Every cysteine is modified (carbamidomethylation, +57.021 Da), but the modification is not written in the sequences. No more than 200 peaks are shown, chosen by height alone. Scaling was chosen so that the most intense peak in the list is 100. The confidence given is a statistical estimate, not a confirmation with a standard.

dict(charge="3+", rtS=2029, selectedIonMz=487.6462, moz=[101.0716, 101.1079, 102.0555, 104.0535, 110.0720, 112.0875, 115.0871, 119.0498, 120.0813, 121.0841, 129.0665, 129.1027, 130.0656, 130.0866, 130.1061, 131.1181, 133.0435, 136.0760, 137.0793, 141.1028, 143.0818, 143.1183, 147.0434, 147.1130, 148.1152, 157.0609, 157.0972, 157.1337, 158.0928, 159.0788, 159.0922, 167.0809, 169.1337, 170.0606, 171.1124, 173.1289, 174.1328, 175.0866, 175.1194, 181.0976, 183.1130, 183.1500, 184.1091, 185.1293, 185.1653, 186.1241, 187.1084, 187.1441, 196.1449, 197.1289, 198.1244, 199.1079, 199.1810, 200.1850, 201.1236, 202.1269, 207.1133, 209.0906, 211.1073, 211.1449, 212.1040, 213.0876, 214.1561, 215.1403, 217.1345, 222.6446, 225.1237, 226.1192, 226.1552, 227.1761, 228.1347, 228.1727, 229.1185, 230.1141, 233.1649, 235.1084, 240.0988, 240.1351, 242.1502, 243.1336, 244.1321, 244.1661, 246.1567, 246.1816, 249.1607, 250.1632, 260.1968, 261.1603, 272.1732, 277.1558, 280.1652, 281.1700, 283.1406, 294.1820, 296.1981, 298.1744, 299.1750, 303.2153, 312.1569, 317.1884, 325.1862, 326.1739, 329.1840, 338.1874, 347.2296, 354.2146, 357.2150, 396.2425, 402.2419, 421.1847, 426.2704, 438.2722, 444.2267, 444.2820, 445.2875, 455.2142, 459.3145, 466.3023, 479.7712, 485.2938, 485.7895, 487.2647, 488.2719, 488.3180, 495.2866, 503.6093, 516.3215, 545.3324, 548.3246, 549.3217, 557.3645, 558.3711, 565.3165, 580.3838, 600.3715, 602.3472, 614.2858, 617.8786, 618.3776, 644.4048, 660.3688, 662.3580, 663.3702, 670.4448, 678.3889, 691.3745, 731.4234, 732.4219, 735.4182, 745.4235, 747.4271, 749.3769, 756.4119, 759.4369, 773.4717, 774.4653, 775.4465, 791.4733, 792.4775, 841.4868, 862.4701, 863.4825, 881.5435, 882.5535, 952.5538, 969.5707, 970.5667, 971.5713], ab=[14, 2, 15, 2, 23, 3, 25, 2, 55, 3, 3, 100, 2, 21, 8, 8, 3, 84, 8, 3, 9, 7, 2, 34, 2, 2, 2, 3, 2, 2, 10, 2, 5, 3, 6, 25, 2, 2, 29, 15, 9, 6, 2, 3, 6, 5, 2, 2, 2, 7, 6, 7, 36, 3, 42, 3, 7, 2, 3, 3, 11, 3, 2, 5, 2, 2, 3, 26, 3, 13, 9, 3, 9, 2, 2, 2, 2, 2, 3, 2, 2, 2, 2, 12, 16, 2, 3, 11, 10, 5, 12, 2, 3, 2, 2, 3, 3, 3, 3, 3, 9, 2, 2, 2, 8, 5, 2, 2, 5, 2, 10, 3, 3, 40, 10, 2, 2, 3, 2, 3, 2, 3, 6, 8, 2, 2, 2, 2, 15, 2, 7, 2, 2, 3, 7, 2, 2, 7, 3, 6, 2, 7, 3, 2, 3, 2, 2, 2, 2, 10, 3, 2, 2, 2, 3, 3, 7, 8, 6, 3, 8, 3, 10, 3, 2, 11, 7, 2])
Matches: {"LLKPQPNIIPTVK": 0.99}
Modified residues: none; Precursor error: +2.8 ppm; Backbone bonds with an ion: 8 of 12; Protein match: Translocation protein SEC63 homolog (Sec63, Q8VHE0); Position in protein: 63-75; Taxon: Mus musculus
Peaks accounted for:
y1: 147.1130
y2: 246.1816
y3: 347.2296
y4: 444.2820
y4^2: 222.6446
y5: 557.3645
y6: 670.4448
y8: 881.5435
y11^2: 617.8786
b2: 227.1761
b5: 580.3838
b7: 791.4733
b7^2: 396.2425
y1-18: 129.1027
y1-17: 130.0866
y2-18: 228.1727
y4-18: 426.2704
b3-18^2: 169.1337
b7-18: 773.4717
a2: 199.1810
PTV-18 internal: 280.1652
PTV internal: 298.1744
PNI internal: 325.1862
KPQ internal: 354.2146
PNII internal: 438.2722
immonium Q: 101.0716
immonium K: 101.1079
y1-18 M+1: 130.1061
y1 M+1: 148.1152
a2 M+1: 200.1850
PTV-18 internal M+1: 281.1700
y4 M+1: 445.2875
y5 M+1: 558.3711
y11^2 M+1: 618.3776
b7 M+1: 792.4775
y8 M+1: 882.5535

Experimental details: The sample analysed here came from Mus musculus. The sample was digested using trypsin. Instrument of acquisition: Q Exactive.